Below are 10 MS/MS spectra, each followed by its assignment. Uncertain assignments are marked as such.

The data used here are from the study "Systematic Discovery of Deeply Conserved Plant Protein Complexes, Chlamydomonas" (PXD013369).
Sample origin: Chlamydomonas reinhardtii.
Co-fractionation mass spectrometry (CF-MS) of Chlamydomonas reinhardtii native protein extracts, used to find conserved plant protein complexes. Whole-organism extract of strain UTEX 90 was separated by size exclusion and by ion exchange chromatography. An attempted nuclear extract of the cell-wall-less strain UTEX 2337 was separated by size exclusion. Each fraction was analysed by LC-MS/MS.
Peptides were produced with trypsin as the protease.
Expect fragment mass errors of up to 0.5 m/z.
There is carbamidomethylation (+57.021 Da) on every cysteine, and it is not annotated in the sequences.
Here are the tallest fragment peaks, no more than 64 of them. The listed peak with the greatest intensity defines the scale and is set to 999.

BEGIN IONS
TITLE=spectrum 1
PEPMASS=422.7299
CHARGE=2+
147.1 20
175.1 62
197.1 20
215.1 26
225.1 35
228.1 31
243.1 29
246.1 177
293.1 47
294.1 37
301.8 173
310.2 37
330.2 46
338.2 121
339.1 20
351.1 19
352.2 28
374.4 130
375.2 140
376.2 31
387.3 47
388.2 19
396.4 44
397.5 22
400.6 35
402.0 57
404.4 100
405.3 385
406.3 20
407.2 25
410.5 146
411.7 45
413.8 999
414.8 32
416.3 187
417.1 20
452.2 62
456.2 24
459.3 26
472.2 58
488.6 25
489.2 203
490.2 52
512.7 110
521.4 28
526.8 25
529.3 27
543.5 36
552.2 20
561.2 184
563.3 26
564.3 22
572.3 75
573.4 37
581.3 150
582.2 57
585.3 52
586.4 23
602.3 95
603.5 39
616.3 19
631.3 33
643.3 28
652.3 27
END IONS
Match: ELLNEAR (highly likely)
Modified residues: none
Cleavages seen: 5 of 6
From protein: Uncharacterized protein (CHLRE_17g743597v5, A0A2K3CRX4)
Taxon: Chlamydomonas reinhardtii
Interpreted peaks:
ion	m/z
precursor-H2O++	413.8
y4	489.2
y2	246.1
y5++	301.8
b5-H2O	581.3
y3	375.2
b3-H2O	338.2
y5	602.3
y1	175.1
y4-NH3	472.2
y4 isotope	490.2
y5-NH3	585.3
y5 isotope	603.5
b2-H2O	225.1
y2-H2O	228.1
y3 isotope	376.2
b2	243.1
b6-H2O	652.3
a2	215.1
y5-NH3 isotope	586.4

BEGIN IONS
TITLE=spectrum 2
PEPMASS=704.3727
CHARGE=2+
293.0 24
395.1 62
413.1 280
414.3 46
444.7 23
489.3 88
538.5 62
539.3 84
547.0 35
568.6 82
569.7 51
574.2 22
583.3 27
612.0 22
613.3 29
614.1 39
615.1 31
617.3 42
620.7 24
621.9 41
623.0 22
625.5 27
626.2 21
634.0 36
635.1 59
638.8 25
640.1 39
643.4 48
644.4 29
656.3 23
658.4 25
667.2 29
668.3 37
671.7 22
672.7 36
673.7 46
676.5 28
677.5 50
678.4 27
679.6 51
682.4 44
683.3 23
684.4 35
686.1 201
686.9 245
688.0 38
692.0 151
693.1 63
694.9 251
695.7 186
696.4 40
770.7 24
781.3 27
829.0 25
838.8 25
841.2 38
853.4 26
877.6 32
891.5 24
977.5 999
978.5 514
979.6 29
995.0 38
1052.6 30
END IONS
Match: no confident match

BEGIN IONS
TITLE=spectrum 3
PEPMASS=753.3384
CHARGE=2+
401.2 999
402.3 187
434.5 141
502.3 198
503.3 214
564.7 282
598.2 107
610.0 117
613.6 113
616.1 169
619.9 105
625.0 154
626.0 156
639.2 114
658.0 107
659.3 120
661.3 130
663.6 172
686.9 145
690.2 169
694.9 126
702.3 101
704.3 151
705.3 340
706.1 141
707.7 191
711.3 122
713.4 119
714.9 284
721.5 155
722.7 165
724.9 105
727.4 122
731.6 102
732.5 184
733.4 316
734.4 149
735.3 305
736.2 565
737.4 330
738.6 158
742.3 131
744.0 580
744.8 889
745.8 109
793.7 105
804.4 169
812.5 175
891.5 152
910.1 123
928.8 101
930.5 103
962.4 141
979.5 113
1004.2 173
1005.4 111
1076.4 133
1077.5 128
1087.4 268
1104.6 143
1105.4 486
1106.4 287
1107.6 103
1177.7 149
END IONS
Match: DAAATNASACATPER (highly likely)
Modified residues: only the fixed ones
Cleavages seen: 9 of 14
From protein: Uncharacterized protein (CHLRE_12g551977v5, A0A2K3D737)
Taxon: Chlamydomonas reinhardtii
Interpreted peaks:
ion	m/z
y3	401.2
precursor-H2O++	744.8
b12	1105.4
y6	733.4
b12 isotope	1106.4
b12-H2O	1087.4
y4	502.3
y3 isotope	402.3
y7	804.4
y12++	625.0
y8	891.5
y11	1177.7
y6 isotope	734.4
y9	962.4
y10	1076.4
b8	702.3

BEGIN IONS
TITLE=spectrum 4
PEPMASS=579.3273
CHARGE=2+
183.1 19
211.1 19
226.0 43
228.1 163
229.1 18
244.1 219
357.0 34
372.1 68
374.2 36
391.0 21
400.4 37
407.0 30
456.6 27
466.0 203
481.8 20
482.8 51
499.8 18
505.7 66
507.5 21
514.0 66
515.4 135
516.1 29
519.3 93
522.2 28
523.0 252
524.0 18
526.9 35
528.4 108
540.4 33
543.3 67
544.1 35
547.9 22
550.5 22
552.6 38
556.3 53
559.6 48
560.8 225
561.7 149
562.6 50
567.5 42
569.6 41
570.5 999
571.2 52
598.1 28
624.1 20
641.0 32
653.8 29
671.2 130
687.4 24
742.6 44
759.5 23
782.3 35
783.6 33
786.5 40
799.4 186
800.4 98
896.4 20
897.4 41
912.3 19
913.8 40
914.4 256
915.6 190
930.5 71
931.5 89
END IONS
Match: INMGAGNKKPK (almost certain)
Modified residues: none
Cleavages seen: 6 of 10
From protein: Vegetative cell wall protein gp1 (GP1, Q9FPQ6)
Taxon: Chlamydomonas reinhardtii
Interpreted peaks:
ion	m/z
precursor-H2O++	570.5
b9	914.4
y10++	523.0
y2	244.1
y9++	466.0
b9 isotope	915.6
y8	799.4
b2	228.1
y6	671.2
y8 isotope	800.4
y9	930.5
y3	372.1
y2-H2O	226.0
b9-NH3	897.4
b8	786.5
b9-H2O	896.4
b2-NH3	211.1

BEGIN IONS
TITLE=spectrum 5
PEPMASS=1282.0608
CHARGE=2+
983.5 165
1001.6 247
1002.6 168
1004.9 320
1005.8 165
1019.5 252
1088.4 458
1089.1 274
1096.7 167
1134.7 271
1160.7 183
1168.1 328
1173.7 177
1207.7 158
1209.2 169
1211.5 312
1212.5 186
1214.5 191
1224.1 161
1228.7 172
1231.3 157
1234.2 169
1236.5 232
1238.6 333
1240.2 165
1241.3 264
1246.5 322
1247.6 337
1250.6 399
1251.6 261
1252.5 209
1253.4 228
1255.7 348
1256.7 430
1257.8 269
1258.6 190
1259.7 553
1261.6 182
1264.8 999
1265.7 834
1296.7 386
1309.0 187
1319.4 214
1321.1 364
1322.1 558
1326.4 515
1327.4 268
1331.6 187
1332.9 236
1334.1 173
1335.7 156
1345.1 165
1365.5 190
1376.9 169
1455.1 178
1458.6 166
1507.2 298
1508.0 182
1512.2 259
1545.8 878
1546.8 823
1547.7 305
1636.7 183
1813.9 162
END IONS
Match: no peptide assigned

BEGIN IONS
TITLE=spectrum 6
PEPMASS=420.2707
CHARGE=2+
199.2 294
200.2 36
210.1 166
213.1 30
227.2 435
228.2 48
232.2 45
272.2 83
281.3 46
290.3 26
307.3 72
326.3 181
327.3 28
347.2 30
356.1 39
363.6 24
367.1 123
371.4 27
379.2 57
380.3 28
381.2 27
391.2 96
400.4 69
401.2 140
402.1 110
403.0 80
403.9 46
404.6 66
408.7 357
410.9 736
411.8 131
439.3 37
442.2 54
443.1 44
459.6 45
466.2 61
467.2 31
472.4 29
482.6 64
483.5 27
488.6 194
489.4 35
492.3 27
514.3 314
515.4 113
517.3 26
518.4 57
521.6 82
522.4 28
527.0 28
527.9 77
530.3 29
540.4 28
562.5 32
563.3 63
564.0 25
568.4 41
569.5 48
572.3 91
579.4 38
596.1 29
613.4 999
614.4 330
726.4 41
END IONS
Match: ILVLEPR (more likely than not)
Interpreted peaks:
ion	m/z
y5	613.4
precursor-H2O++	410.9
b2	227.2
y5 isotope	614.4
y4	514.3
a2	199.2
b3	326.3
y3	401.2
y4 isotope	515.4
y2	272.2
b5	568.4
y6	726.4
b4	439.3

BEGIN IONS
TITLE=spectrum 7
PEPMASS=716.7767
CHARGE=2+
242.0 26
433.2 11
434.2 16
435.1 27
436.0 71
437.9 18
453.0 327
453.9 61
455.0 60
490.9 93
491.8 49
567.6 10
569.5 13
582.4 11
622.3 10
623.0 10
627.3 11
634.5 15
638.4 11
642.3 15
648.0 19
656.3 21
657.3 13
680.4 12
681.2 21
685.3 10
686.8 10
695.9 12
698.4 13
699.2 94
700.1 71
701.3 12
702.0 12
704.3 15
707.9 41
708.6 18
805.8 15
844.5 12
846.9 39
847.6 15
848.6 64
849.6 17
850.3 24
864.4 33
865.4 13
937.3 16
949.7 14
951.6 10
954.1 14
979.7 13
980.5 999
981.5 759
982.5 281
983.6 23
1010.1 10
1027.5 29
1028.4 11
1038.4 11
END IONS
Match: no peptide assigned

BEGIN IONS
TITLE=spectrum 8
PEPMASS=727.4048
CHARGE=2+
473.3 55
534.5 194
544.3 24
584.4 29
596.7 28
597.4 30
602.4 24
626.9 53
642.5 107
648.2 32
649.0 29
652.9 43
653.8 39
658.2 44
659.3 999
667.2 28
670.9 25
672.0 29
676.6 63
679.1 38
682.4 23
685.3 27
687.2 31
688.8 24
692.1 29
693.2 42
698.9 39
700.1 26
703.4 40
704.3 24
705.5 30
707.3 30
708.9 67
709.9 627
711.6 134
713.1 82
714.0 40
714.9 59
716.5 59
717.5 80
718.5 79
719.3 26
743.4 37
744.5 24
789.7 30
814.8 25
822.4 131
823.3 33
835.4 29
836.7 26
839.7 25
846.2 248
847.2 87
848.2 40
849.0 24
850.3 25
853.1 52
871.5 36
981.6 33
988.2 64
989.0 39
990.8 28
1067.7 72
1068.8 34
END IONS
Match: AVTDPVQAAQPTKK (highly likely)
Modified residues: none
Cleavages seen: 5 of 13
From protein: PX domain-containing protein (CHLRE_10g462300v5, A0A2K3DBZ6)
Taxon: Chlamydomonas reinhardtii
Interpreted peaks:
ion	m/z
y10++	534.5
b7	711.6
y12++	642.5
y10	1067.7
y4	473.3
y7	743.4
y8	871.5
y10 isotope	1068.8
b10	981.6
b9-H2O	835.4

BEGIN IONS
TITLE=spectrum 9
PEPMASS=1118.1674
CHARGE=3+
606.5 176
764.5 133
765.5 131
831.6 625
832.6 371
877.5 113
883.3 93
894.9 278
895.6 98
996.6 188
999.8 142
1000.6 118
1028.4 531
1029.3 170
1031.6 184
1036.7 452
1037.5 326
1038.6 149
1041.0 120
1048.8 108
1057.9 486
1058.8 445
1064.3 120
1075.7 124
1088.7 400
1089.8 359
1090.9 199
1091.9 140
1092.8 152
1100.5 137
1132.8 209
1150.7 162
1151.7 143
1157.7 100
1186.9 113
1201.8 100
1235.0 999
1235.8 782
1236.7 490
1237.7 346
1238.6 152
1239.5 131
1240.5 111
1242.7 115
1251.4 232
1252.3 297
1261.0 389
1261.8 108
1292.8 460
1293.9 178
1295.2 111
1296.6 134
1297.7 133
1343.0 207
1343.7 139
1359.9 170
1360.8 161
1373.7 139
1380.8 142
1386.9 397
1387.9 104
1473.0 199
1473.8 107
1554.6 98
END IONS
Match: no reliable match

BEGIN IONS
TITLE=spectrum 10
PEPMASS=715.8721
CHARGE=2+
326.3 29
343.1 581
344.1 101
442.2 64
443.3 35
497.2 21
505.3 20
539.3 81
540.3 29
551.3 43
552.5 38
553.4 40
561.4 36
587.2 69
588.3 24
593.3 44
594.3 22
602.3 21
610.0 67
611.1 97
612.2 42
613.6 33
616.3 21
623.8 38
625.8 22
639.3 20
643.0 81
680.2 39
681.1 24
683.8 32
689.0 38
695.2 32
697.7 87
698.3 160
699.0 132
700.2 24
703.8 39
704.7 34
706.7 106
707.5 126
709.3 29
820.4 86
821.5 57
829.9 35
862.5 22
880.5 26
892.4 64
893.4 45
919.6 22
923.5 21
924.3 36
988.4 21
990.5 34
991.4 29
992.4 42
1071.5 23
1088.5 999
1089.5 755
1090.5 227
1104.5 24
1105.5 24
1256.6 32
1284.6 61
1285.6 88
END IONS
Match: APPPM[Oxidation]TPPSPVPVQ (more likely than not)
Interpreted peaks:
ion	m/z
b11	1088.5
b11 isotope	1089.5
y3	343.1
precursor-H2O++	706.7
b6	611.1
y8	820.4
y5	539.3
y4	442.2
b9	892.4
b13	1284.6
y8 isotope	821.5
b9 isotope	893.4
b6-H2O	593.3
b6 isotope	612.2
a13	1256.6
y5 isotope	540.3
b6-H2O isotope	594.3